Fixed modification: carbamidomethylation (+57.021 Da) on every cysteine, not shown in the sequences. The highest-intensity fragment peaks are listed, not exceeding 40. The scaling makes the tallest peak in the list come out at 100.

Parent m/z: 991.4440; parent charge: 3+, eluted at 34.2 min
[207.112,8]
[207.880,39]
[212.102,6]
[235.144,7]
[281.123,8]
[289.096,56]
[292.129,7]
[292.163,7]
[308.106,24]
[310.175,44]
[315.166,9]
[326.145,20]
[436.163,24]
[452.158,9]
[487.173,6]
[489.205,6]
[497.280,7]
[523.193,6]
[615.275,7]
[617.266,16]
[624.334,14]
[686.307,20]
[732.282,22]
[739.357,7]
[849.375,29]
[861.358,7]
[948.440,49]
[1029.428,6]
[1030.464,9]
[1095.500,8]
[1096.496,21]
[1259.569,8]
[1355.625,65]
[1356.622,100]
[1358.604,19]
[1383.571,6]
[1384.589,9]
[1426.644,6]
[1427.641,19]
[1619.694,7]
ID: KADDGQAYVFCQYAPGGNYQDQSVYK
Conf.: 90%
PTMs: only the fixed ones; Theoretical neutral mass: 2971.3083 Da; Mass error: +0.6 ppm; Residues the ladder does not order: K1-D3, D4-Q6, C11-Y13, P15-N18, Y19-Q20, Q22-V24, Y25-K26
Marked peaks:
[207.112,8] <unknown>
[207.880,39] <unknown>
[212.102,6] <int(PGG)>
[235.144,7] <unknown>
[281.123,8] <unknown>
[289.096,56] <unknown>
[292.129,7] <unknown>
[292.163,7] <y2-H2O+>
[308.106,24] <unknown>
[310.175,44] <y2+>
[315.166,9] <b3+>
[326.145,20] <int(PGGN)>
[436.163,24] <int(FCQ)>
[452.158,9] <int(CQY)>
[487.173,6] <unknown>
[489.205,6] <int(PGGNY)>
[497.280,7] <unknown>
[523.193,6] <int(CQYA)>
[615.275,7] <b6+>
[617.266,16] <int(PGGNYQ)>
[624.334,14] <y5+>
[686.307,20] <b7+>
[732.282,22] <unknown>
[739.357,7] <y6+>
[849.375,29] <b8+>
[861.358,7] <unknown>
[948.440,49] <b9+>
[1029.428,6] <unknown>
[1030.464,9] <y8+>
[1095.500,8] <b10+>
[1096.496,21] <unknown>
[1259.569,8] <unknown>
[1355.625,65] <y12+>
[1356.622,100] <y12+ iso1>
[1358.604,19] <unknown>
[1383.571,6] <unknown>
[1384.589,9] <unknown>
[1426.644,6] <y13+>
[1427.641,19] <unknown>
[1619.694,7] <unknown>

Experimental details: The sample was taken from Hemiscolopendra marginata. Cleaved with trypsin. Acquisition was done on Q Exactive.